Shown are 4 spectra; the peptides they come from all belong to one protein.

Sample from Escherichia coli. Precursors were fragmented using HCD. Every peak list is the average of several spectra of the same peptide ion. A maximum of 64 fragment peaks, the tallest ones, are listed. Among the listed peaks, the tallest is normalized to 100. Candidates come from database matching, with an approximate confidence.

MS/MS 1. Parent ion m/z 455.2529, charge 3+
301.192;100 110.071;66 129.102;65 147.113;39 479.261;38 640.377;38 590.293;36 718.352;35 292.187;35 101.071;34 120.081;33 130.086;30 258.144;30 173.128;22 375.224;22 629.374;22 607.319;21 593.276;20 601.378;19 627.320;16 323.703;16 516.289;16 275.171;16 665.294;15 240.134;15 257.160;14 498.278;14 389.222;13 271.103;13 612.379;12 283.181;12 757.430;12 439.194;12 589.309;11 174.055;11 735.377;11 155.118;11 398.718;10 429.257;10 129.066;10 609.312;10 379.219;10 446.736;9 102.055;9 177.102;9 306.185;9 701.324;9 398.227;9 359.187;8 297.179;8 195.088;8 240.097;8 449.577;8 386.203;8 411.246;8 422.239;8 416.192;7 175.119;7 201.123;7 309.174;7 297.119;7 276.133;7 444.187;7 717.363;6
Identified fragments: Q immonium 101.07; F immonium 120.08; y1-H2O+ 129.10; y1-NH3+ 130.09; y1+ 147.11; y4++ 240.13; y2-H2O+ 257.16; y2-NH3+ 258.14; y2+ 275.17; b6-H2O++ 306.19; b7++ 379.22; b4-H2O+ 411.25; y3+ 422.24; b4+ 429.26; parent-NH3+++ 449.58; y4+ 479.26; b5-H2O+ 498.28; b5+ 516.29; y5-NH3+ 590.29; a6+ 601.38; y5+ 607.32; b6+ 629.37; y6-NH3+ 718.35; y6+ 735.38; b7+ 757.43
Assignment: RKGSSLQQGFQK (0.99)

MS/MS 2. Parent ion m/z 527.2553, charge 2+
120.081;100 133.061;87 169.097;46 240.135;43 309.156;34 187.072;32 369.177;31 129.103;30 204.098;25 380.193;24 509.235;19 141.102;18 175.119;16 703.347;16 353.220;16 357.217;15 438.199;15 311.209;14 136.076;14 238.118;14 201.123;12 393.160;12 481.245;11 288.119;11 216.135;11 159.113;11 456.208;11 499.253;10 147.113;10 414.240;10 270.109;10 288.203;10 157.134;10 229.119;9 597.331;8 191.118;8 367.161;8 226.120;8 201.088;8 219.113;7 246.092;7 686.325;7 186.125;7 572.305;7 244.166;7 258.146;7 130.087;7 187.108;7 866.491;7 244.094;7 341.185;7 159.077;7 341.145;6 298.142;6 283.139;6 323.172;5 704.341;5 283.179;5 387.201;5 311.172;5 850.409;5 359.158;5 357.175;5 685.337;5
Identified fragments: F immonium 120.08; y1+ 133.06; y2-NH3+ 187.07; y2+ 204.10; b2+ 216.14; b3-H2O+ 311.21; LEN internal 357.18; NMF internal 393.16; b5+ 572.31; b6-H2O+ 685.34; b6-NH3+ 686.33; b6+ 703.35; b6+ isotope 704.34; b7+ 850.41
Assignment: SKLENMFAN (0.99)

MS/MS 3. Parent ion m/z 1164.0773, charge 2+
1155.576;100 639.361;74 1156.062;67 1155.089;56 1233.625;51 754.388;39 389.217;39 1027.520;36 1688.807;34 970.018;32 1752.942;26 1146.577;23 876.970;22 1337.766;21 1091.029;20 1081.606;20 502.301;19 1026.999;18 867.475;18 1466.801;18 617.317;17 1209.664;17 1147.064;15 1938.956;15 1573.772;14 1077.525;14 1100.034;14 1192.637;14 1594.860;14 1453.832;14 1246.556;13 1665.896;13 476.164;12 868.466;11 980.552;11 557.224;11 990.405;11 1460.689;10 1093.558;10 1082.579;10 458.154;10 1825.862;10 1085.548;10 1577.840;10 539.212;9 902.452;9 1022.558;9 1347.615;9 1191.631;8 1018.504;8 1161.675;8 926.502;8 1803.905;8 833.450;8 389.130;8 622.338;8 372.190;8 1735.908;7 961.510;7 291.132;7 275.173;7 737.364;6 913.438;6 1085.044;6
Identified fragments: y2+ 275.17; y3-NH3+ 372.19; b4+ 389.13; y3+ 389.22; b5-H2O+ 458.15; b5+ 476.16; y4+ 502.30; b6-H2O+ 557.22; y5-NH3+ 622.34; y5+ 639.36; y6-NH3+ 737.36; y6+ 754.39; y14++ 833.45; y7+ 867.48; y15-NH3++ 868.47; y15++ 876.97; b17++ 913.44; y16++ 926.50; y17-NH3++ 961.51; y17++ 970.02; y8+ 980.55; b10+ 990.41; b19++ 1027.00; y9+ 1081.61; y19++ 1085.04; y19++ isotope 1085.55; b20++ 1091.03; parent-H2O++ 1155.09; parent-NH3++ 1155.58; parent-NH3++ isotope 1156.06; y10-NH3+ 1192.64; y10+ 1209.66; b12+ 1246.56; y11+ 1337.77; b13+ 1347.62; b14+ 1460.69; y12+ 1466.80; b15+ 1573.77; y13-NH3+ 1577.84; y13+ 1594.86; y14+ 1665.90; b16+ 1688.81; y15-NH3+ 1735.91; y15+ 1752.94; b17+ 1825.86; b18+ 1938.96
Assignment: SADDSVSAQEKQTLIDHLNQK (0.99)

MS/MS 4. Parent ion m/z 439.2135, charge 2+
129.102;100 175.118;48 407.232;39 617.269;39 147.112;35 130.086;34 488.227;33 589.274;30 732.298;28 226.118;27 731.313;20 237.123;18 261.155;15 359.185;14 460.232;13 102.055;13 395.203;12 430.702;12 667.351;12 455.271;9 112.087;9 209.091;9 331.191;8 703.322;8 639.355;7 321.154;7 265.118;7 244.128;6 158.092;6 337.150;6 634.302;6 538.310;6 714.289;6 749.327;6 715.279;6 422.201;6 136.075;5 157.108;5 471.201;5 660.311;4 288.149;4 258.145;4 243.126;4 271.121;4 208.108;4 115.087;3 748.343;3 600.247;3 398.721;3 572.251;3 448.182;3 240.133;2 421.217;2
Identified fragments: E immonium 102.06; R-NH3 immonium 112.09; y1-H2O+ 129.10; y1-NH3+ 130.09; y1+ 147.11; y2-NH3+ 244.13; y2+ 261.16; b2-NH3+ 271.12; b2+ 288.15; a3+ 331.19; b3+ 359.19; parent-NH3++ 430.70; a4+ 460.23; b4-NH3+ 471.20; b4+ 488.23; a5+ 589.27; b5-NH3+ 600.25; b5+ 617.27; a6+ 703.32; b6-NH3+ 714.29; b6+ 731.31
Assignment: RMAEENK (0.99)

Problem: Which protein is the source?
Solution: Translation initiation factor IF-2 (infB, P0A705).

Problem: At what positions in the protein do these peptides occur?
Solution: SADDSVSAQEKQTLIDHLNQK (32-52), RMAEENK (208-214), RKGSSLQQGFQK (290-301), SKLENMFAN (672-680).

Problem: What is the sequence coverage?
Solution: In residues: 49 of 890, or 6%.